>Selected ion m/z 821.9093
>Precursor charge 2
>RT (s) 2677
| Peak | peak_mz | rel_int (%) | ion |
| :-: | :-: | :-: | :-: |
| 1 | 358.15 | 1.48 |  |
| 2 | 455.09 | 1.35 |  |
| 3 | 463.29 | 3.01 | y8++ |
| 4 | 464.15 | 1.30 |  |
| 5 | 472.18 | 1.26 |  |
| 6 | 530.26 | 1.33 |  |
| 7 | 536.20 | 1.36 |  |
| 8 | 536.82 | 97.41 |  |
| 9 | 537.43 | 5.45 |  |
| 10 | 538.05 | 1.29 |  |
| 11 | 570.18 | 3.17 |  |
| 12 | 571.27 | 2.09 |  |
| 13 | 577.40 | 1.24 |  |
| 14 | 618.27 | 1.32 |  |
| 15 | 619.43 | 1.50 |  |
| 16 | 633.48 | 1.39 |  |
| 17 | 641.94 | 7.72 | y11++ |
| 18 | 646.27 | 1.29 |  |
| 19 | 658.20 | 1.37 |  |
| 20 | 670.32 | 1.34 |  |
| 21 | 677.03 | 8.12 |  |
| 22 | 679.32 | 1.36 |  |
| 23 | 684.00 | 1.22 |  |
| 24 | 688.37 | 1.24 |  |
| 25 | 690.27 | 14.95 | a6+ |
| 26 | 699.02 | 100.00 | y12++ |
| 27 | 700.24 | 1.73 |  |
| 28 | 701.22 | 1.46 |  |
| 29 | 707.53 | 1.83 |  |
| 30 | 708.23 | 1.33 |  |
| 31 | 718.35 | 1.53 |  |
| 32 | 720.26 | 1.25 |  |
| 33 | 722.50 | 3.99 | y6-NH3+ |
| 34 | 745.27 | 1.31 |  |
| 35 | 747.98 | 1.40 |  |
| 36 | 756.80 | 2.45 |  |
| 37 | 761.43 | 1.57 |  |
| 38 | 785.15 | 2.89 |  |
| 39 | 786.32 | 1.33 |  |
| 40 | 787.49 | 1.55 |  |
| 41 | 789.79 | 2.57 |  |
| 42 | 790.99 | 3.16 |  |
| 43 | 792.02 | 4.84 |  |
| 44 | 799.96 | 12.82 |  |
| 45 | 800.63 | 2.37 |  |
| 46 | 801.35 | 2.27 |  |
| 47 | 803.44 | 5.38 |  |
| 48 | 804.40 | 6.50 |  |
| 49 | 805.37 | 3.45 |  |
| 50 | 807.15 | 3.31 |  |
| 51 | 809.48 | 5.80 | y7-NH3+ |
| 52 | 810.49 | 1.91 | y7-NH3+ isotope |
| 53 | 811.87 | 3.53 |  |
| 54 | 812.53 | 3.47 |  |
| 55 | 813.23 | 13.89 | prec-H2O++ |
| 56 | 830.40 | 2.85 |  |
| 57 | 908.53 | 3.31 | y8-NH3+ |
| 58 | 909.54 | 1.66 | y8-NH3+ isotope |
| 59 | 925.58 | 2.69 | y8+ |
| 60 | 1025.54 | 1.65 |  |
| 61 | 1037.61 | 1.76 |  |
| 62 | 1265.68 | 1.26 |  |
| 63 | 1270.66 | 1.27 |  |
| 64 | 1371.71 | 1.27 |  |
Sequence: MDNPMEVSPIRTPR, fairly confident
Modified residues: none
Precursor mass error: +4.5 ppm
Backbone bonds with an ion: 3 of 13
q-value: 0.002
Taxon: Acidithiobacillus caldus
Observed mass: 1641.804 Da
Order taken from the database: M1-D2, P4-E6, V7-R14

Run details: Material from Acidithiobacillus caldus was analysed. Reference proteome of the acidophilic sulfur-oxidising bacterium Acidithiobacillus caldus grown axenically in continuous culture, part of a biomining project studying planktonic and biofilm cells of single and mixed acidophile cultures on chalcopyrite. Sample details: strain: DSM 8584; genome: GCF_000175575.2; setting: axenic continuous culture, 38 °C; medium: Mackintosh basal salt medium with 5 mM potassium tetrathionate, pH 2.0. The proteins underwent trypsin digestion. Precursors were fragmented using CID; instrument: LTQ Orbitrap Elite. Low-resolution MS/MS; allow 0.5 m/z on fragment masses.